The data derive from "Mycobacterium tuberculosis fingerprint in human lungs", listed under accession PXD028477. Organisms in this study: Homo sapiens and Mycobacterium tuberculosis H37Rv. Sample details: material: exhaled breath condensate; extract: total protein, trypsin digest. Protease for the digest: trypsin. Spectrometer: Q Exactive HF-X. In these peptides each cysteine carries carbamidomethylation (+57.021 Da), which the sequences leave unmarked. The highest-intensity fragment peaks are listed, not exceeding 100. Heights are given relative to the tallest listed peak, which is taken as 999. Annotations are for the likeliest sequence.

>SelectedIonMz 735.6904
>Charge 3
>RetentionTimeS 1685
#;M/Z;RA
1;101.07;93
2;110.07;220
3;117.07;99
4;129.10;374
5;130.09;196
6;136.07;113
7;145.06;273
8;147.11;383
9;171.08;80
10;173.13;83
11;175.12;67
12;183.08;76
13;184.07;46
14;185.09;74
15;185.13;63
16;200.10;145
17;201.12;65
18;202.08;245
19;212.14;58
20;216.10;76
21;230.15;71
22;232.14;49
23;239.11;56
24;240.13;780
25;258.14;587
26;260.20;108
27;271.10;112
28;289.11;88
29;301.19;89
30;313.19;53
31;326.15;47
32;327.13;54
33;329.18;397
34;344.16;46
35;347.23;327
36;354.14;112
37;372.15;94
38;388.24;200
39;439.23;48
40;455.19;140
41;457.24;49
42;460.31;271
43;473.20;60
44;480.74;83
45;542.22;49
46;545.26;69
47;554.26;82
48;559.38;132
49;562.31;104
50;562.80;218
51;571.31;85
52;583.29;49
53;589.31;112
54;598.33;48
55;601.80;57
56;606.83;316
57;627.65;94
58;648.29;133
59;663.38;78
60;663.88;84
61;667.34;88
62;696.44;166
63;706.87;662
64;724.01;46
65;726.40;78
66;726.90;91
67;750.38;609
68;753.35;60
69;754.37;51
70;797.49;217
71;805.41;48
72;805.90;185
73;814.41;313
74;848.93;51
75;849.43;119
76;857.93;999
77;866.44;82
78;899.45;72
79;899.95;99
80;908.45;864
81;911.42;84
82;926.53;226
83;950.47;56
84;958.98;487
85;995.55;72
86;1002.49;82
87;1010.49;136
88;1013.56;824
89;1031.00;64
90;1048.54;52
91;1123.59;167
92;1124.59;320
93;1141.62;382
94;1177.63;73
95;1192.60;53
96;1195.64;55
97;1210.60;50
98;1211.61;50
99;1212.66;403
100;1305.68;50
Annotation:
  175.12 y(1)+ +R
  232.14 y(2)+ +G
  388.24 y(3)+ +R
  480.74 y(8)++
  545.26 y(9)++ +E
  601.80 y(10)++ +L
  706.87 y(12)++ +PL
  750.38 y(13)++ +S
  814.41 y(14)++ +Q
  857.93 y(15)++ +S
  908.45 y(16)++ +T
  958.98 y(17)++ +T
  1002.49 y(18)++ +S
  1031.00 y(19)++ +G
  145.06 b(2)+ +SG
  202.08 b(3)+ +G
  289.11 b(4)+ +S
  583.29 y(5)-NH3+
  805.41 y(14)-H2O++
  805.90 y(14)-NH3++
  848.93 y(15)-H2O++
  899.45 y(16)-H2O++
  899.95 y(16)-NH3++
  184.07 b(3)-H2O+
  271.10 b(4)-H2O+
  372.15 b(5)-H2O+
  473.20 b(6)-H2O+
  117.07 a(2)+
  101.07 imm(Q)
First choice: SGGSTTSQSPLLETCVPDRGR 99%
Precursor mass error: +0.1 ppm | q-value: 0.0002 | Protein's organism: Bos taurus | Neutral mass: 2204.049 Da
Likely interfering peptide: GSIAQSETHVLSIK (2+), giving y(1)+ 147.11, b(3)+ 258.14, y(2)+ 260.20, b(4)+ 329.18, y(3)+ 347.23, b(5)+ 457.24, y(4)+ 460.31, y(5)+ 559.38, y(6)+ 696.44, y(7)+ 797.49, b(9)+ 911.42, y(8)+ 926.53, b(10)+ 1010.49, y(9)+ 1013.56, y(10)+ 1141.62, b(12)+ 1210.60, y(11)+ 1212.66